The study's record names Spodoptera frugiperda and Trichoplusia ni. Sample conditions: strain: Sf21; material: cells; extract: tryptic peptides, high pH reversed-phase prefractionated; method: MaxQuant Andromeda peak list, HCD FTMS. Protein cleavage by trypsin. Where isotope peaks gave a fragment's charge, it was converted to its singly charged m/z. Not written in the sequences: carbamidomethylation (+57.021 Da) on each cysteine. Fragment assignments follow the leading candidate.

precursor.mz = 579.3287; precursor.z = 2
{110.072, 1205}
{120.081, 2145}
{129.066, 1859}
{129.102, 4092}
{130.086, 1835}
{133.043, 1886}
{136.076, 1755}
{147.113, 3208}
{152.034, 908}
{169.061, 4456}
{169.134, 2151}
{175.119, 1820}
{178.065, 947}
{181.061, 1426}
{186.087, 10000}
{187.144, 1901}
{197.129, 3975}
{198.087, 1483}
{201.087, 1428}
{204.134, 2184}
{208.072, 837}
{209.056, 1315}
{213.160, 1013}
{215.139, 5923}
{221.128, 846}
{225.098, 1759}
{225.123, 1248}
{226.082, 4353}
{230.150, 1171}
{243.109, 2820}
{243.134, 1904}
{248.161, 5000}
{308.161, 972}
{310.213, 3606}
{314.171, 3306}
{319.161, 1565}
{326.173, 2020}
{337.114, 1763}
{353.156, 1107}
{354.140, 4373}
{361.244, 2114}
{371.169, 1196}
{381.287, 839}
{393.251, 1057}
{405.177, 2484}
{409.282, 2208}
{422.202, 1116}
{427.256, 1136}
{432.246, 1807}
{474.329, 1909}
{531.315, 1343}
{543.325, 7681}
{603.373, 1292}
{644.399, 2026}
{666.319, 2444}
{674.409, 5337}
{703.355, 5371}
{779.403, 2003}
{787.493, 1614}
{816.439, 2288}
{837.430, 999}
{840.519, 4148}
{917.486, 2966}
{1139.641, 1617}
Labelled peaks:
| m/z | ion |
|---|---|
| 147.113 | y1 |
| 248.161 | y2 |
| 361.244 | y3 |
| 474.329 | y4 |
| 603.373 | y5 |
| 674.409 | y6 |
| 787.493 | y7 |
| 243.109 | b2 |
| 371.169 | b3 |
| 129.102 | y1-H2O |
| 130.086 | y1-NH3 |
| 230.150 | y2-H2O |
| 225.098 | b2-H2O |
| 226.082 | b2-NH3 |
| 353.156 | b3-H2O |
| 354.140 | b3-NH3 |
| 666.319 | b6-H2O |
| 779.403 | b7-H2O |
| 314.171 | internal IAE |
| 427.256 | internal IAEL |
Candidate peptides:
  QNQIAELLTK, probability 0.99
Modified residues: none | Molecular formula: C50H88N14O17 | Theoretical neutral mass: 1156.6452 Da | Error: -2.0 ppm | Backbone bonds with an ion: 8 of 9 | Neutral mass: 1156.643 Da